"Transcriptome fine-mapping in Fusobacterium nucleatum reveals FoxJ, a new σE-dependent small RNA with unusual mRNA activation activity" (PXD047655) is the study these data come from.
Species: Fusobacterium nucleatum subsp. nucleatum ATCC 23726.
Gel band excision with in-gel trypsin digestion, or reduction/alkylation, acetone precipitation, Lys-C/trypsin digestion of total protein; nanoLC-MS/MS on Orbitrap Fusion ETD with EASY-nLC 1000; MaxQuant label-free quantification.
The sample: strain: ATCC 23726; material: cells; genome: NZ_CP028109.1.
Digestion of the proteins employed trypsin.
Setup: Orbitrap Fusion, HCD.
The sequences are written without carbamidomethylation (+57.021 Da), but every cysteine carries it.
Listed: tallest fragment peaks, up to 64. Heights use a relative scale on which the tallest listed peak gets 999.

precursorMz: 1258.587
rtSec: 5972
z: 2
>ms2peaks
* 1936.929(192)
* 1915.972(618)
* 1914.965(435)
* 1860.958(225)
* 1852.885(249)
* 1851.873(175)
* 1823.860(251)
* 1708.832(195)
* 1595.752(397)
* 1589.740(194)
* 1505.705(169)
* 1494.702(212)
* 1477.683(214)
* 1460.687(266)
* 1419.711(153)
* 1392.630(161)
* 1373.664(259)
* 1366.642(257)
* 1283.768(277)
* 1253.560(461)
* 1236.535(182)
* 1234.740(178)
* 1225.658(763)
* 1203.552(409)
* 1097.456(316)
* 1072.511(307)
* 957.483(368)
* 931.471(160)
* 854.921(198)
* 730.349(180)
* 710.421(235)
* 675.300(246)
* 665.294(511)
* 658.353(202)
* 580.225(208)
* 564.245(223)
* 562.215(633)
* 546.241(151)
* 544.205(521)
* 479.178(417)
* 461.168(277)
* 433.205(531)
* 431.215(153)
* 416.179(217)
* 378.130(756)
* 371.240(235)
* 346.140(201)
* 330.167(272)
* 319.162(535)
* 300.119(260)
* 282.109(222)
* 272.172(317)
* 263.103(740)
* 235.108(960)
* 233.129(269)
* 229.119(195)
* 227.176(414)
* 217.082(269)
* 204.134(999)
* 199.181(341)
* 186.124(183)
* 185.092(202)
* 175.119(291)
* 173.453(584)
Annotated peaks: y2-H2O+ = 186.124 | y2+ = 204.134 | internal-DT = 217.082 | internal-LD = 229.119 | a2+ = 235.108 | b2+ = 263.103 | y3+ = 319.162 | internal-TLD = 330.167 | b3+ = 378.130 | y4-NH3+ = 416.179 | internal-DTTL = 431.215 | y4+ = 433.205 | b4-H2O+ = 461.168 | b4+ = 479.178 | b5-H2O+ = 562.215 | y5+ = 564.245 | b5+ = 580.225 | y6+ = 665.294 | b6-H2O+ = 675.300 | y15++ = 854.921 | y10+ = 1097.456 | y11-NH3+ = 1236.535 | y11+ = 1253.560 | y12+ = 1366.642 | b12+ = 1419.711 | y13-NH3+ = 1477.683 | y13+ = 1494.702 | y14+ = 1595.752 | y15+ = 1708.832 | y16+ = 1823.860 | b16+ = 1851.873 | b16+ isotope = 1852.885 | y17+ = 1936.929
Rank 1: DFDTTLDLTQIRPYGDTMNDGK
Chance of being right: 99%
Formula: C107H166N28O40S
Calculated mass: 2515.1537 Da
Matched intensity: 56%
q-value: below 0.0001
Protein match: Lysine 5,6-aminomutase beta subunit (FN1862, Q8RHX8)
Organism: Fusobacterium nucleatum